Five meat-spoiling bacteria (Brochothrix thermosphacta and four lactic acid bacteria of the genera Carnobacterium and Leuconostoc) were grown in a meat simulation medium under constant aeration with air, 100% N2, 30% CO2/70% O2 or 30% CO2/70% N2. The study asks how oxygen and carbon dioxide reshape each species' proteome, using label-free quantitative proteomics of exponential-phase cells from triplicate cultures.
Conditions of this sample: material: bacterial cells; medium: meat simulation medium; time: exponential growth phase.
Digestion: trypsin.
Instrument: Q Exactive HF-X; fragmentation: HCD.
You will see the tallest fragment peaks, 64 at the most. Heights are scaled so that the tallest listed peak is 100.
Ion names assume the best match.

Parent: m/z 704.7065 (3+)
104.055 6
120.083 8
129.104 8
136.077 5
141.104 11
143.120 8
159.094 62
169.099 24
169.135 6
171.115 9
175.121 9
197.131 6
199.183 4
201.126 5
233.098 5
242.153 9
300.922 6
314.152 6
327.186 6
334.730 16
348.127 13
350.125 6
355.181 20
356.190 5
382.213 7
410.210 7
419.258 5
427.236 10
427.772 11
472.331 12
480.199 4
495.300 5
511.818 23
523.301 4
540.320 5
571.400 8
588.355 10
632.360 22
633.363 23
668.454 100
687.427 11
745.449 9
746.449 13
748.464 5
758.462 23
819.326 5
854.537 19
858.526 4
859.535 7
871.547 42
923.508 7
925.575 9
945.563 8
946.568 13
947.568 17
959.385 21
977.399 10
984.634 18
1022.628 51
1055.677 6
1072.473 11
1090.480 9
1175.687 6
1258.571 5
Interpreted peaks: {"y1": 175.121, "y4": 472.331, "y5": 571.400, "y6": 668.454, "y6++": 334.730, "y7": 854.537, "y7++": 427.772, "y8": 925.575, "y9": 1022.628, "y9++": 511.818, "b7": 819.326, "b9": 977.399, "b10": 1090.480, "b12": 1258.571, "y7-NH3++": 419.258, "b9-H2O": 959.385, "b9-H2O++": 480.199, "b10-H2O": 1072.473, "internal PA-CO": 141.104, "internal PA": 169.099, "internal PV-CO": 169.135, "internal PV": 197.131, "internal PAW": 355.181, "imm Y": 136.077, "imm W": 159.094}
Proposed peptide: EN[Ammonia-loss]GKYEDGTIPAWPVIIAR (confidence 65%)
Observed mass: 2111.098 Da